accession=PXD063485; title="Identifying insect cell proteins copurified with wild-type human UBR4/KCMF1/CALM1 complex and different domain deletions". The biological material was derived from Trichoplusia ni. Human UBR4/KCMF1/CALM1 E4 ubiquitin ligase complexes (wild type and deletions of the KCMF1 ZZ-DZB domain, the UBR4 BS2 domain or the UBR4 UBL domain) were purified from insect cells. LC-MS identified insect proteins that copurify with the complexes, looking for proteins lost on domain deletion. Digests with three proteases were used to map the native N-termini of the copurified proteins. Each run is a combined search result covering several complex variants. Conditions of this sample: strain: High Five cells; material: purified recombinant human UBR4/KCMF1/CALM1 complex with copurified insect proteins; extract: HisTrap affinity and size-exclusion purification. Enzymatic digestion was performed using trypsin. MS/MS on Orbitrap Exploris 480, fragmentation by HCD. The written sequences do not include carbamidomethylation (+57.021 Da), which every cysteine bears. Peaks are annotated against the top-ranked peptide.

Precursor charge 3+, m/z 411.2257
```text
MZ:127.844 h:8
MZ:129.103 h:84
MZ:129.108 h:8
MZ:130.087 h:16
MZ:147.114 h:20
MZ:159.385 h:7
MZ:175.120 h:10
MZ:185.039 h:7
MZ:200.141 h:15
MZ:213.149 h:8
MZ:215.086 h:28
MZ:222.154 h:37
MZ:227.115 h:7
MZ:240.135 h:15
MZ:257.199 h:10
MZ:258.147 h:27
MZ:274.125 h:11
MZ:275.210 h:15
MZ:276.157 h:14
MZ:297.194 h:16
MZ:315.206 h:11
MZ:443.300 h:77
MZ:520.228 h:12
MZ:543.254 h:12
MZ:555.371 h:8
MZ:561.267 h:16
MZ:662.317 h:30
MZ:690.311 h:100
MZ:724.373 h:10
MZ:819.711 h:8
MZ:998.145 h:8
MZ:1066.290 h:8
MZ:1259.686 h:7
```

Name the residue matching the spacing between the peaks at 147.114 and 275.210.
Spacing 128.096 -> lysine (K), residue mass 128.095.

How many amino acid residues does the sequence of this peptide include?
Residues: 11.

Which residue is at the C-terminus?
Lysine, K.

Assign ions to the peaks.
ion	m/z
y1 +K	147.114
y2 +K	275.210
y4 +PA	443.300
y4^2	222.154
b5	561.267
b6 +E	690.311
y1-18	129.103
y1-17	130.087
y2-18	257.199
b2-17	227.115
b5-18	543.254
a6	662.317
int AK	200.141
int PAK	297.194

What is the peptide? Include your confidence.
SRETSEVPAKK
Match confidence: 99%

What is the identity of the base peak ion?
m/z: 690.311 | Ion: b6 | Description: the first 6 residues (SRETSE), charge 1+